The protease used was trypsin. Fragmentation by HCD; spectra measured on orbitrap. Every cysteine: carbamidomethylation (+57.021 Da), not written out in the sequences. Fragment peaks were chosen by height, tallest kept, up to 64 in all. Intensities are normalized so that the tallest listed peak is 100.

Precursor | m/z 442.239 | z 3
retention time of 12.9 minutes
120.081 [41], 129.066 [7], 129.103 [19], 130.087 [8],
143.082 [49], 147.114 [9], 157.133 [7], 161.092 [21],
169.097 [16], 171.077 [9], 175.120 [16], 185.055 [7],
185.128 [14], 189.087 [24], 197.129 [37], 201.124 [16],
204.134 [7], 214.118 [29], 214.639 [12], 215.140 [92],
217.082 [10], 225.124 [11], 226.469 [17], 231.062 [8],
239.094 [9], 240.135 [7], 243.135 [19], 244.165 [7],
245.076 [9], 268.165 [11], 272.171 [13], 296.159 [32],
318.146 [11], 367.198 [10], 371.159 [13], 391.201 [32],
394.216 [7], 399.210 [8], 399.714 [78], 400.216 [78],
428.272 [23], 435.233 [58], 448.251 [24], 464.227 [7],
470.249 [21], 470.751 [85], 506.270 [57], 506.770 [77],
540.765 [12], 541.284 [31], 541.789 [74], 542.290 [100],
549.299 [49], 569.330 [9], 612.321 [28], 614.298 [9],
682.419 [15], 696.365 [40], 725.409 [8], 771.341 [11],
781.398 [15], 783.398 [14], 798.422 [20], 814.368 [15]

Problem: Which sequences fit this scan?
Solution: ELAAAAPASDRPR
Estimated probability: 99%

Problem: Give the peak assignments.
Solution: [(542.290, "y11++ 13C"), (215.140, "a2"), (470.751, "y9++"), (400.216, "y7++ 13C"), (399.714, "y7++"), (541.789, "y11++"), (435.233, "y8++"), (506.270, "y10++"), (143.082, "int(AA)"), (296.159, "b3-H2O"), (391.201, "y7-NH3++"), (214.118, "int(AAA)"), (612.321, "y5-H2O"), (428.272, "y3"), (798.422, "y7"), (243.135, "b2"), (175.120, "y1"), (169.097, "int(AP)"), (781.398, "y7-NH3"), (185.128, "int(LA)"), (371.159, "int(PASD)"), (272.171, "y2"), (214.639, "y3++"), (225.124, "b2-H2O"), (367.198, "b4-H2O"), (240.135, "int(AAP)"), (157.133, "int(LA-CO)")]

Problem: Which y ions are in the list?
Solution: y1, y2, y3, y7, y8, y9, y10 and y11.

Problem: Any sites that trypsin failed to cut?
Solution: None were missed.

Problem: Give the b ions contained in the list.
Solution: b2.